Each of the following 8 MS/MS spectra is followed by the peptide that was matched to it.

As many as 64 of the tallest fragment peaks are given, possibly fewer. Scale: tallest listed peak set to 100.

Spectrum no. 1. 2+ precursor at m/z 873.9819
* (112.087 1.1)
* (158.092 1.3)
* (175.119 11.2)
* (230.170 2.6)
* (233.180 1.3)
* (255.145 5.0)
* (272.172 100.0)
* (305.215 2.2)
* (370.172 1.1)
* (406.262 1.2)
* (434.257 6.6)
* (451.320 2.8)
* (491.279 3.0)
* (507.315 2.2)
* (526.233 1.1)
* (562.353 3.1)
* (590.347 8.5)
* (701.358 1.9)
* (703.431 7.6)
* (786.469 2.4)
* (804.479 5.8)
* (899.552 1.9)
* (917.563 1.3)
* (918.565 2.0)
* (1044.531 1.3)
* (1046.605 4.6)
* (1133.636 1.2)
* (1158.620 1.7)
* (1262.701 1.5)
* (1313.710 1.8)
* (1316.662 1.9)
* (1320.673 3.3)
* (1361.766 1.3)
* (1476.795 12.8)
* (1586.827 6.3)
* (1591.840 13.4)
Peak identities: y1 +R = 175.119; y2 +P = 272.172; y6 = 701.358; y9 +TIE = 1044.531; y12 +GVI = 1313.710; b1 +[TMTpro]-E = 434.257; b2 +G = 491.279; b3 +V = 590.347; b4 +I = 703.431; b5 +T = 804.479; b6 +I = 917.563; b7 +E = 1046.605; b8 +S = 1133.636; y1-NH3 = 158.092; y2-NH3 = 255.145; y3-NH3 = 370.172; b5-H2O = 786.469; b6-H2O = 899.552; a1 = 406.262; a3 = 562.353; R-NH3 immonium = 112.087; intact tag = 305.215
Putative peptide: [TMTpro]-EGVITIESQVDPR (confidence 0.99)
Calculated monoisotopic mass: 1745.9484 Da | Bond coverage: 10 of 12 | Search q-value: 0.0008 | Protein match: Integrin beta (ITGB4, A0A9F2QX09) | Location: 1649-1661

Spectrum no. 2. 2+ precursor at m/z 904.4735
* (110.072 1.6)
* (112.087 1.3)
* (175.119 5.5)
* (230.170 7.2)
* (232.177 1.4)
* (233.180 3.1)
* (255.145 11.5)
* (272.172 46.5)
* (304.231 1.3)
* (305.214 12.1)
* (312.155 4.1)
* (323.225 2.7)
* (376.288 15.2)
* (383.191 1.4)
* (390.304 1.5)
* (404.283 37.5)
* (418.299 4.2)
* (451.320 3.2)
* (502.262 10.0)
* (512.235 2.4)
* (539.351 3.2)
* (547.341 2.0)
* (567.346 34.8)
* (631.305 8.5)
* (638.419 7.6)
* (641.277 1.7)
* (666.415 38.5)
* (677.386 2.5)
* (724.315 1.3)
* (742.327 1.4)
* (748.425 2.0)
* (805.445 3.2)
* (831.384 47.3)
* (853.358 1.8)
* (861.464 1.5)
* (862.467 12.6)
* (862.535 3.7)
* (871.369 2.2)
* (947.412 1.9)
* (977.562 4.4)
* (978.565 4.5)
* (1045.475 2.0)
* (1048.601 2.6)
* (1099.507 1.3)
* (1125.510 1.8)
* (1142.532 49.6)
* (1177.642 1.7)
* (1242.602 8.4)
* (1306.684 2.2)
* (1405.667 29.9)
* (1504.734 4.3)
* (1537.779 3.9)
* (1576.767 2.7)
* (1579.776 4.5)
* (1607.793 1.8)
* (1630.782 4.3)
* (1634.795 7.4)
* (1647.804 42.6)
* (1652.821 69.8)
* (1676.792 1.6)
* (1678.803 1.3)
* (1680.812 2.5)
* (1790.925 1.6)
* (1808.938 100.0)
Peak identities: y1 +R = 175.119; y2 +P = 272.172; y4 +TE = 502.262; y5 +E = 631.305; y7 +AE = 831.384; y9 +VD = 1045.475; y10 +P = 1142.532; b1 +[TMTpro]-V = 404.283; b2 +Y = 567.346; b3 +V = 666.415; b5 +PV = 862.535; b6 +D = 977.562; b7 +A = 1048.601; b8 +E = 1177.642; b9 +E = 1306.684; y2-NH3 = 255.145; y10-NH3 = 1125.510; a1 = 376.288; a2 = 539.351; a3 = 638.419; internal-PVD = 312.155; internal-PVDA = 383.191; internal-PVDAE = 512.235; internal-PVDAEE = 641.277; R-NH3 immonium = 112.087; intact tag = 305.214; b6 iso1 = 978.565
Putative peptide: [TMTpro]-VYVPVDAEETEPR (confidence 0.99)
Calculated monoisotopic mass: 1806.9324 Da | Bond coverage: 11 of 12 | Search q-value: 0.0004 | Protein match: Protein FAM172A (LOC103056025, A0A9F2R6Q7) | Location: 69-81

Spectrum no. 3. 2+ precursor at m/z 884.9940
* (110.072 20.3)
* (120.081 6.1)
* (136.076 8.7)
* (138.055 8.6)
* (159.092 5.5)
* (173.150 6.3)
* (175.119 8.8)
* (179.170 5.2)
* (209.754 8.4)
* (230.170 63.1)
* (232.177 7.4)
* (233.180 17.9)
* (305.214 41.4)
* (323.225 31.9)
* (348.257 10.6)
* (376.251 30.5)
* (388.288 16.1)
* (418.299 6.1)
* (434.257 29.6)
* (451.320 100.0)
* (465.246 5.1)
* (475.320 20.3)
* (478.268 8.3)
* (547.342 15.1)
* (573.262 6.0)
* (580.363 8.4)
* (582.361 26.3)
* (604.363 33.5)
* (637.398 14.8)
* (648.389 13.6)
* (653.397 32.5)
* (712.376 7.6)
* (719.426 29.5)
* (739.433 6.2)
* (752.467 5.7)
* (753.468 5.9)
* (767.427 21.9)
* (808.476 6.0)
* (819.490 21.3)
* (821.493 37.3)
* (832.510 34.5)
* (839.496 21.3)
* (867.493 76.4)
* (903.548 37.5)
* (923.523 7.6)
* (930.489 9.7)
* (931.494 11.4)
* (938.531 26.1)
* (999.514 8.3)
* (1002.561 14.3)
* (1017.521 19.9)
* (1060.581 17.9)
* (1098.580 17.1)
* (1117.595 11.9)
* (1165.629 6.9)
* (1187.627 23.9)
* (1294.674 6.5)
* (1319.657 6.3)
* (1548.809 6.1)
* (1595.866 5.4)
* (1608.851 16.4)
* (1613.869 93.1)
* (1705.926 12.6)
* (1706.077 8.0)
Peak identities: y1 +K[TMTpro] = 451.320; y2 +M = 582.361; y3 +A = 653.397; y4 +V = 752.467; y5 +S = 839.496; y6 +Y = 1002.561; y7 +Y = 1165.629; y8 +E = 1294.674; b1 +[TMTpro]-A = 376.251; b2 +V = 475.320; b3 +E = 604.363; b4 +Y = 767.427; b5 +Y = 930.489; b6 +S = 1017.521; b8 +VA = 1187.627; y5-H2O = 821.493; b6-H2O = 999.514; b7-H2O = 1098.580; a1 = 348.257; a4 = 739.433; Y immonium = 136.076; intact tag = 305.214; b5 iso1 = 931.494
Putative peptide: [TMTpro]-AVEYYSVAMK[TMTpro] (confidence 0.99)
Calculated monoisotopic mass: 1767.9726 Da | Bond coverage: 9 of 9 | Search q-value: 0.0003 | Protein match: Constitutive coactivator of PPAR-gamma-like protein 2 isoform X1 (FAM120C, A0A9F2KU11) | Location: 367-376

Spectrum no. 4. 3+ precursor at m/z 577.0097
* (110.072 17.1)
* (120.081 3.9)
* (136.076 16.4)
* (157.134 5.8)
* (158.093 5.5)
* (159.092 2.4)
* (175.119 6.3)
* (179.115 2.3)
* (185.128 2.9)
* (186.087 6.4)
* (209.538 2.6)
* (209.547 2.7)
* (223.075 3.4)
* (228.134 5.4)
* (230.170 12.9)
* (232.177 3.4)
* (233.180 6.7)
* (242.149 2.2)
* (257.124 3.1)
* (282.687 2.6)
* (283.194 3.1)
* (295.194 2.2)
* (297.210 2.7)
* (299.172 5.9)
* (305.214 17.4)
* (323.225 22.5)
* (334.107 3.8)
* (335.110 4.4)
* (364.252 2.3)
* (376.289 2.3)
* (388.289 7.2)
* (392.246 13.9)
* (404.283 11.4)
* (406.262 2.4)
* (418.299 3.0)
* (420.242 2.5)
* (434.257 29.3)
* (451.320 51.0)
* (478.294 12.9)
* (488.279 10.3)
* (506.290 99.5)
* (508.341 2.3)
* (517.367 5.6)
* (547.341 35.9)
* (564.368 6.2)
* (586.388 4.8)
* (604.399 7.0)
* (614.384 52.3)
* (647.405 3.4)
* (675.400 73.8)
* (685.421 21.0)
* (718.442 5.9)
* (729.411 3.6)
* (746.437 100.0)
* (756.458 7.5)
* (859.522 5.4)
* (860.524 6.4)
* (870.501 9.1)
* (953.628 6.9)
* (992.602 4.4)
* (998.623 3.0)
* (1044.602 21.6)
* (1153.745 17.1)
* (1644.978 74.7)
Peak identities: y1 +K[TMTpro] = 451.320; y2 +Y = 614.384; y3 +A = 685.421; y4 +A = 756.458; y5 +N = 870.501; b1 +[TMTpro]-E = 434.257; b2 +I = 547.341; b3 +Q = 675.400; b4 +A = 746.437; b5 +I = 859.522; b7 +NA = 1044.602; b4-NH3 = 729.411; a1 = 406.262; a3 = 647.405; a4 = 718.442; internal-AI-CO = 157.134; internal-NA-CO = 158.093; internal-AI = 185.128; internal-NA = 186.087; internal-IN = 228.134; internal-IQ = 242.149; internal-NAA = 257.124; internal-AIN = 299.172; Y immonium = 136.076; intact tag = 305.214
Putative peptide: [TMTpro]-EIQAINAAYK[TMTpro] (confidence 0.99)
Calculated monoisotopic mass: 1728.0067 Da | Bond coverage: 9 of 9 | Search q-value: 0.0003 | Protein match: Annexin (ANXA6, A0A9F2NVL4) | Location: 264-273

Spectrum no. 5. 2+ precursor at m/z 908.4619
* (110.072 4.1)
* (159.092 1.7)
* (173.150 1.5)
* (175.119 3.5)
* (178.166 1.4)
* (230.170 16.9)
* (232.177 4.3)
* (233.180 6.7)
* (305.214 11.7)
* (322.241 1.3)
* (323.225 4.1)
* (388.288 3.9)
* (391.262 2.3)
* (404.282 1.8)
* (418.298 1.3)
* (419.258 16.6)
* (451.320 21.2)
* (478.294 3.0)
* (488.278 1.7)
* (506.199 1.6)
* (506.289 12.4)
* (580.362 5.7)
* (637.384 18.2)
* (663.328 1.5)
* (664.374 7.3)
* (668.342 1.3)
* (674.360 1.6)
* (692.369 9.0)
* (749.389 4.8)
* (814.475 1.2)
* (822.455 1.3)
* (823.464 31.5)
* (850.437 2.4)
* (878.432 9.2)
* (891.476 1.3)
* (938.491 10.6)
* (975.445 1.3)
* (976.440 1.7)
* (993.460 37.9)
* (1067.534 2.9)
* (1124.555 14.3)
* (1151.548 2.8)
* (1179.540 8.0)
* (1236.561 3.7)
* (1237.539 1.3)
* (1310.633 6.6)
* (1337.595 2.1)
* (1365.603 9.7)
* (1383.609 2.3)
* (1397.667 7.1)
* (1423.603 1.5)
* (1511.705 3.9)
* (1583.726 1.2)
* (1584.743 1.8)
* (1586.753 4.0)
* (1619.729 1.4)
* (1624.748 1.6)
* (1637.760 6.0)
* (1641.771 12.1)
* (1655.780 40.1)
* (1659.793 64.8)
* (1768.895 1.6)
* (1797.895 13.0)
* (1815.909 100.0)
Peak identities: y1 +K[TMTpro] = 451.320; y2 +E = 580.362; y3 +G = 637.384; y4 +W = 823.464; y5 +D = 938.491; y6 +E = 1067.534; y7 +G = 1124.555; y8 +W = 1310.633; y9 +S = 1397.667; b1 +[TMTpro]-N = 419.258; b2 +S = 506.289; b3 +W = 692.369; b4 +G = 749.389; b5 +E = 878.432; b6 +D = 993.460; b7 +W = 1179.540; b8 +G = 1236.561; b9 +E = 1365.603; b2-H2O = 488.278; b3-H2O = 674.360; b6-H2O = 975.445; b6-NH3 = 976.440; a1 = 391.262; a2 = 478.294; a3 = 664.374; a5 = 850.437; a7 = 1151.548; precursor = 1815.909; W immonium = 159.092; intact tag = 305.214
Putative peptide: [TMTpro]-NSWGEDWGEK[TMTpro] (confidence 0.99)
Calculated monoisotopic mass: 1814.9085 Da | Bond coverage: 9 of 9 | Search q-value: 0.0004 | Protein match: Cathepsin F-like (LOC103067718, A0A9F2WFH0) | Location: 161-170

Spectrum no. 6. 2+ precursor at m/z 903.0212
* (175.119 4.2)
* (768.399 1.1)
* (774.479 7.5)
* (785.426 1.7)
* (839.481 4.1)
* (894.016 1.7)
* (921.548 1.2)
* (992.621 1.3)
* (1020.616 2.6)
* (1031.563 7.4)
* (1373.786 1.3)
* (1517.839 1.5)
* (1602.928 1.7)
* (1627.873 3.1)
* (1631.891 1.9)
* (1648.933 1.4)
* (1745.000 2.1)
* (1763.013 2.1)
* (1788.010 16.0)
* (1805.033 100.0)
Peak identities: y1 +R = 175.119; y7 = 785.426; y9 +FV = 1031.563; b4 = 774.479; b5 +F = 921.548; b6 +V = 1020.616; b9 +PQQ = 1373.786; b11 +SG = 1517.839; y7-NH3 = 768.399; a6 = 992.621; precursor-H2O²⁺ = 894.016; precursor = 1805.033
Putative peptide: [TMTpro]-VRVDFVPQQSGLR (confidence 0.99)
Calculated monoisotopic mass: 1804.0280 Da | Bond coverage: 6 of 12 | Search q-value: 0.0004 | Protein match: Protein-glutamine gamma-glutamyltransferase 2 (TGM2, A0A9F3QUC0) | Location: 589-601

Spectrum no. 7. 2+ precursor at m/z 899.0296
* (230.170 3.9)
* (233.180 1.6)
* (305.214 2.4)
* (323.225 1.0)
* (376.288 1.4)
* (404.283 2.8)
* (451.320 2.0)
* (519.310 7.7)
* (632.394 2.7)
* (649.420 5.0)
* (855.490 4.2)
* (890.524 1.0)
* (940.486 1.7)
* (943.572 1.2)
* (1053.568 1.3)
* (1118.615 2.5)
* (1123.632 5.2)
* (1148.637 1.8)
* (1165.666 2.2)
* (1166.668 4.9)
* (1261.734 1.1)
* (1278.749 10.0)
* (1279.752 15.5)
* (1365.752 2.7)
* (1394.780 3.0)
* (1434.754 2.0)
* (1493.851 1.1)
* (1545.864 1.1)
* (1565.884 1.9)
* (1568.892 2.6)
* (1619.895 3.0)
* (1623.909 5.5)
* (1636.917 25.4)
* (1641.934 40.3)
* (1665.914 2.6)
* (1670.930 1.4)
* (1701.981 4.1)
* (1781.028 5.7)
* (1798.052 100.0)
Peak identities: y1 +K[TMTpro] = 451.320; y5 = 855.490; y8 +PGR = 1165.666; y9 +L = 1278.749; b1 +[TMTpro]-V = 404.283; b2 +D = 519.310; b3 +L = 632.394; y8-NH3 = 1148.637; y9-NH3 = 1261.734; a1 = 376.288; precursor-NH3²⁺ = 890.524; intact tag = 305.214; y9 iso1 = 1279.752
Putative peptide: [TMTpro]-VDLPGRPSYGK[TMTpro] (confidence 0.90)
Calculated monoisotopic mass: 1796.0442 Da | Bond coverage: 5 of 10 | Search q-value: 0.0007 | Protein match: Neuroblast differentiation-associated protein AHNAK-like (LOC103049786, A0A9F3QUL8) | Location: 211-221

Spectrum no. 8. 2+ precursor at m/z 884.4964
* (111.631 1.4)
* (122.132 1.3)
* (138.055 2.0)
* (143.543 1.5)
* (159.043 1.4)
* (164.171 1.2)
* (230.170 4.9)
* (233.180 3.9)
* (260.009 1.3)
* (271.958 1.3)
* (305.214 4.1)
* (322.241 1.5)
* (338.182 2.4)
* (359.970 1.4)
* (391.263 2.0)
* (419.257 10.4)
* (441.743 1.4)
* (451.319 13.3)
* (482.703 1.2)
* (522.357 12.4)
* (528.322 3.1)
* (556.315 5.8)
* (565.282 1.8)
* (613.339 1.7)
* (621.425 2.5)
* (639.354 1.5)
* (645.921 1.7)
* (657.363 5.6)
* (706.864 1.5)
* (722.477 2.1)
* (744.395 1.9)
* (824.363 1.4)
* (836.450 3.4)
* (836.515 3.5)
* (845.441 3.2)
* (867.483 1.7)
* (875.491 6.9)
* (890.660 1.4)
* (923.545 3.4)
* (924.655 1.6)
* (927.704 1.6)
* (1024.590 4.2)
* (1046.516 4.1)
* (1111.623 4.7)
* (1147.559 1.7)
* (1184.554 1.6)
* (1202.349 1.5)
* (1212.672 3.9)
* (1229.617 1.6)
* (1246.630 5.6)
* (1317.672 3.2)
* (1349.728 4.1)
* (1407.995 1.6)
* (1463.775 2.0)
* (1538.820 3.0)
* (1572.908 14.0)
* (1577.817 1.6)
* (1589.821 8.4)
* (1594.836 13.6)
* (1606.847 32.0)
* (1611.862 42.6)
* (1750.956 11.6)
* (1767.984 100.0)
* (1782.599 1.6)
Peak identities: y1 +K[TMTpro] = 451.319; y2 +A = 522.357; y3 +V = 621.425; y4 +T = 722.477; y5 +N = 836.515; y6 +S = 923.545; y7 +T = 1024.590; y8 +S = 1111.623; y9 +T = 1212.672; y10 +H = 1349.728; b1 +[TMTpro]-N = 419.257; b2 +H = 556.315; b3 +T = 657.363; b4 +S = 744.395; b5 +T = 845.441; b7 +SN = 1046.516; b8 +T = 1147.559; b9 +V = 1246.630; b10 +A = 1317.672; b3-H2O = 639.354; b8-H2O²⁺ = 565.282; b9-NH3 = 1229.617; a1 = 391.263; a2 = 528.322; precursor-H2O²⁺ = 875.491; precursor = 1767.984; intact tag = 305.214
Putative peptide: [TMTpro]-NHTSTSNTVAK[TMTpro] (confidence 0.99)
Calculated monoisotopic mass: 1766.9772 Da | Bond coverage: 10 of 10 | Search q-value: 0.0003 | Protein match: Caveolae-associated protein 2 (CAVIN2, A0A9F2N561) | Location: 105-115

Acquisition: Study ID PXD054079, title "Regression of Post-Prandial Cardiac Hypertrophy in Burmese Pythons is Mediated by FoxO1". Sample origin: Python bivittatus. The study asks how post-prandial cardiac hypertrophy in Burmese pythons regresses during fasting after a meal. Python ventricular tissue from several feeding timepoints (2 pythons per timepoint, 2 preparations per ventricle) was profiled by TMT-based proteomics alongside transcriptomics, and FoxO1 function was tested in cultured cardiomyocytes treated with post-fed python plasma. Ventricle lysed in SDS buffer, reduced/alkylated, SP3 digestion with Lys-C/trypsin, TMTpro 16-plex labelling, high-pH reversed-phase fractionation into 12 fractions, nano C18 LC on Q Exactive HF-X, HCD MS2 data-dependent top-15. Enzyme: trypsin. The measurements were made on Q Exactive HF-X. Processing: isotope clusters collapsed and converted to charge 1; other peaks left as measured.